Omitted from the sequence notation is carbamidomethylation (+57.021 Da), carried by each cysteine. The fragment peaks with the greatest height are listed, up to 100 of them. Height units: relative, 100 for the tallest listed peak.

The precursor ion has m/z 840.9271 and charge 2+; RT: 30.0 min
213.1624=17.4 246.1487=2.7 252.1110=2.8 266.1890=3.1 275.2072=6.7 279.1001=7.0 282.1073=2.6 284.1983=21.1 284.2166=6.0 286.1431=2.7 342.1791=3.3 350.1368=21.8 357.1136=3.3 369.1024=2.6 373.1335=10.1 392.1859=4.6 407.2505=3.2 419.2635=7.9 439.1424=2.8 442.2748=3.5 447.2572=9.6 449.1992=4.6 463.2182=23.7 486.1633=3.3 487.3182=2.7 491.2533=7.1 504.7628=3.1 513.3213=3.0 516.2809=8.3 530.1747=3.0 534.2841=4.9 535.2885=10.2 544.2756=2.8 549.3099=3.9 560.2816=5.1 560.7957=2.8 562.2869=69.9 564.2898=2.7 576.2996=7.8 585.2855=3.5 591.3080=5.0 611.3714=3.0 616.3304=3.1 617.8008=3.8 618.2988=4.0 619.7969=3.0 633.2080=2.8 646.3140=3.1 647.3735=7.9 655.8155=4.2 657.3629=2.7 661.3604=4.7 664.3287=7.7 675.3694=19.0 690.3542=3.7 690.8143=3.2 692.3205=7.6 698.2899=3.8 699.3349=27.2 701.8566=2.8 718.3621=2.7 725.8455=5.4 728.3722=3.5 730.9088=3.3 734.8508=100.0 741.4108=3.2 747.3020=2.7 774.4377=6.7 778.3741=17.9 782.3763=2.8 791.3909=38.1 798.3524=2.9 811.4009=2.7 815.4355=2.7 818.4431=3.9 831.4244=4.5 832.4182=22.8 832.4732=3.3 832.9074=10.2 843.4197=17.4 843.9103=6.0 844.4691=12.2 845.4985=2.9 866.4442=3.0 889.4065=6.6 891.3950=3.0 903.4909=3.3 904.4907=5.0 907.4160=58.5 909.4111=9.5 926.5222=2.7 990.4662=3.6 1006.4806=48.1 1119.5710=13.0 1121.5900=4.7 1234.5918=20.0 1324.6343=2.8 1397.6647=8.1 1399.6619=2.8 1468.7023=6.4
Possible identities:
1. VLAYDIVENEEMKK [0.99]
PTMs: none
Calculated mass: 1679.8440 Da
Explained intensity: 68%
Bond coverage: 11 of 13
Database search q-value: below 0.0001
Observed mass: 1679.840 Da
Order not shown by the fragments: E11-M12
Peaks accounted for:
- 734.8508: y12 2+
- 562.2869: b5
- 907.4160: y7
- 1006.4806: y8
- 791.3909: y13 2+
- 699.3349: y11 2+
- 463.2182: internal-LAYD
- 832.4182: precursor-NH3 2+
- 284.1983: b3
- 1234.5918: y10
- 675.3694: b6
- 778.3741: y6
- 213.1624: b2
- 1119.5710: y9
- 535.2885: y4
- 373.1335: internal-ENE
- 447.2572: b4
- 1397.6647: y11
- 647.3735: a6
- 419.2635: a4
- 664.3287: y5
- 275.2072: y2
- 774.4377: b7
- 889.4065: y7-H2O
- 1468.7023: y12
- 725.8455: y12-H2O 2+
- 560.2816: y9 2+
- 618.2988: y10 2+ isotope
- 617.8008: y10 2+
- 903.4909: b8
- 690.8143: y11-NH3 2+
- 646.3140: y5-H2O
- 266.1890: b3-H2O
- 544.2756: b5-H2O
- 782.3763: y13-H2O 2+
- 657.3629: b6-H2O

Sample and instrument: Source organism: Flavobacterium sp. F52. Cleavage enzyme: trypsin. Acquired on Orbitrap Fusion.